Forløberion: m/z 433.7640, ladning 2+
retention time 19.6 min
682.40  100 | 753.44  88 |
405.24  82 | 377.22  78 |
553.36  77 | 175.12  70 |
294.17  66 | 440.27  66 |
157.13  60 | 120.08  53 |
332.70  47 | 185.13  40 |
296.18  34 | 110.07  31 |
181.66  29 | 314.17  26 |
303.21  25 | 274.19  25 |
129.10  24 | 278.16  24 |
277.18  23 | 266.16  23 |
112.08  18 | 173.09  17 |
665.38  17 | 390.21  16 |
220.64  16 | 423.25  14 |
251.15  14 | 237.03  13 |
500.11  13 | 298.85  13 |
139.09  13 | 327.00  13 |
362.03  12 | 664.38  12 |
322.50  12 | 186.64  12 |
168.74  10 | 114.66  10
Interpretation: LAELHKR
Estimated probability: 0.99
Modifications: none
Formula: C38H67N13O10
Mass error: +0.1 ppm
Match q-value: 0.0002
Protein match: Biotin-dependent acetyl-/propionyl-coenzyme A carboxylase beta5 subunit (accD5, P9WQH7)
Taxon: Mycobacterium tuberculosis
Residues whose order the peaks leave open: none
Peak labels:
682.40  100 (y5) | 753.44  88 (y6) |
405.24  82 (unassigned) | 377.22  78 (y6(2+)) |
553.36  77 (y4) | 175.12  70 (y1) |
294.17  66 (unassigned) | 440.27  66 (y3) |
157.13  60 (a2) | 120.08  53 (unassigned) |
332.70  47 (y5-H2O(2+)) | 185.13  40 (b2) |
296.18  34 (unassigned) | 110.07  31 (imm H) |
181.66  29 (unassigned) | 314.17  26 (b3) |
303.21  25 (y2) | 274.19  25 (unassigned) |
129.10  24 (unassigned) | 278.16  24 (unassigned) |
277.18  23 (y4(2+)) | 266.16  23 (HK internal) |
112.08  18 (unassigned) | 173.09  17 (unassigned) |
665.38  17 (y5-NH3) | 390.21  16 (unassigned) |
220.64  16 (unassigned) | 423.25  14 (y3-NH3) |
251.15  14 (LH internal) | 237.03  13 (unassigned) |
500.11  13 (unassigned) | 298.85  13 (unassigned) |
139.09  13 (unassigned) | 327.00  13 (unassigned) |
362.03  12 (unassigned) | 664.38  12 (y5-H2O) |
322.50  12 (unassigned) | 186.64  12 (unassigned) |
168.74  10 (unassigned) | 114.66  10 (unassigned)

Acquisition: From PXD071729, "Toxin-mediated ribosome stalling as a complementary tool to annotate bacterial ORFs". Sample source (organism): Mycobacterium tuberculosis H37Rv. Proteins were proteolysed with trypsin. The measurements were made on Orbitrap Eclipse.